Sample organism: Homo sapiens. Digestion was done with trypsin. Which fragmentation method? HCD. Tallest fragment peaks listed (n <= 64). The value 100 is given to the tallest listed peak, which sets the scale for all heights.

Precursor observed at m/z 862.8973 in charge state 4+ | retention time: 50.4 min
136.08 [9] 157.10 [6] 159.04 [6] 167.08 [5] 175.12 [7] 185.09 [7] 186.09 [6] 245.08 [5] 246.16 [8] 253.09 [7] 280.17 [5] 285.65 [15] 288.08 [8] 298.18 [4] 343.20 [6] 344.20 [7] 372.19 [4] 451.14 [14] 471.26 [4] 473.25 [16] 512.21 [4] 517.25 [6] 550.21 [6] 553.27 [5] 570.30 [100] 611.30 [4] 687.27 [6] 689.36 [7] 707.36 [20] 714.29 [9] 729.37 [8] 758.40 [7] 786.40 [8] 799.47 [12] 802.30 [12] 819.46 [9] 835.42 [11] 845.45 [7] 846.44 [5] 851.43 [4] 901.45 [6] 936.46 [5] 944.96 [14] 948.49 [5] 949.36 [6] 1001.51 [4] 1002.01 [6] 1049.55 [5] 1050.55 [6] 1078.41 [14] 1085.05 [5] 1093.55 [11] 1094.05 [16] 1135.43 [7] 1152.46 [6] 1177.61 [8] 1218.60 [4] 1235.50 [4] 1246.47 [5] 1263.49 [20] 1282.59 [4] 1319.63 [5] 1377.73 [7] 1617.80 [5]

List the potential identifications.
* (+43.01)-DEYVHDFEGQPSLSTEGHSIQTIQHPPSNR - 99%

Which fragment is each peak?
{"136.08": "immonium Y", "157.10": "int PS-28", "159.04": "b1", "167.08": "int PS-18", "175.12": "y1", "185.09": "int PS", "186.09": "int GQ", "253.09": "int HD", "280.17": "int PSL-18", "285.65": "y5^2", "288.08": "b2", "298.18": "int PSL", "343.20": "int IQT", "451.14": "b3", "471.26": "int QTIQ", "473.25": "y4", "550.21": "b4", "553.27": "y5-17", "570.30": "y5", "687.27": "b5", "689.36": "y12^2", "707.36": "y6", "729.37": "y20^3", "786.40": "y14^2", "802.30": "b6", "835.42": "y7", "901.45": "y16^2", "944.96": "y17^2", "948.49": "y8", "949.36": "b7", "1001.51": "y18^2", "1002.01": "y18^2 13C", "1049.55": "y9", "1050.55": "y9 13C", "1078.41": "b8", "1085.05": "y20-17^2", "1093.55": "y20^2", "1094.05": "y20^2 13C", "1135.43": "b9", "1177.61": "y10", "1235.50": "a10", "1246.47": "b10-17", "1263.49": "b10", "1377.73": "y12"}